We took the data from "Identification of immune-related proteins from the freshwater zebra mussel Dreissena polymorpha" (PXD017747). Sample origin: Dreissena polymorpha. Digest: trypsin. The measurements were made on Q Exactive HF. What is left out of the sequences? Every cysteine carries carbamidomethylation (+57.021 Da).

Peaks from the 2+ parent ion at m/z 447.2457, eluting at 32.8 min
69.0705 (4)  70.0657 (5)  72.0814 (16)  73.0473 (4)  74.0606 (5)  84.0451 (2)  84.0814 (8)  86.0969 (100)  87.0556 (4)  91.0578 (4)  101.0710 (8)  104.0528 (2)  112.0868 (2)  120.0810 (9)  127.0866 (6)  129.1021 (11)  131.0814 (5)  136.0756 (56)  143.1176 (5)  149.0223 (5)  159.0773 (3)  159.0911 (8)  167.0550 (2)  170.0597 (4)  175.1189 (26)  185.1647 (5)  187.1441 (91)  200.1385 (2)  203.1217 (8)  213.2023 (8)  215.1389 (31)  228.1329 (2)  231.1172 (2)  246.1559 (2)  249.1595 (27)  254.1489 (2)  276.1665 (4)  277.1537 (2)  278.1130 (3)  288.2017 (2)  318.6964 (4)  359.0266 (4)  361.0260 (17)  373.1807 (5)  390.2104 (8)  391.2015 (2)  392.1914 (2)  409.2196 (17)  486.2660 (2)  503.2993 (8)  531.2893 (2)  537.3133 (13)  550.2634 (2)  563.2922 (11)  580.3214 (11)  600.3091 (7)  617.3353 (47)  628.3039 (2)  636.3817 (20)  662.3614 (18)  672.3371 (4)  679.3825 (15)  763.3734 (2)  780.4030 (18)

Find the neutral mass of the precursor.
892.477 Da, from (m/z − 1.00728) × 2.

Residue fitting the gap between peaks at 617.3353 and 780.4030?
The two peaks differ by 163.0677; this matches tyrosine (Y), residue mass 163.0633.

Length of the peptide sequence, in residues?
7 residues in total.

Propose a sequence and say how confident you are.
- IYNLNTR (confidence 0.99)

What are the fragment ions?
imm(L/I): 86.0969
imm(Y): 136.0756
y5: 617.3353
a2: 249.1595
y1: 175.1189
y6: 780.4030
y4: 503.2993
y3: 390.2104
b5-H2O: 600.3091
imm(T): 74.0606
b3-H2O: 373.1807
y2: 276.1665
imm(N): 87.0556
int. YN: 278.1130
b4-H2O: 486.2660
b2: 277.1537
imm(R-NH3): 112.0868
int. NL: 228.1329
y6-NH3: 763.3734
int. NL-CO: 200.1385
b3: 391.2015

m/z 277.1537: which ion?
The signal at m/z 277.1537 is annotated b2: the first 2 residues (IY), charge 1+.

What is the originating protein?
Protein DD3-3 (DPMN_035789, A0A9D4MAC3), residues 565 to 571.

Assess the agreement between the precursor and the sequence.
The calculated m/z comes out at 447.2456, for an error of +0.2 ppm.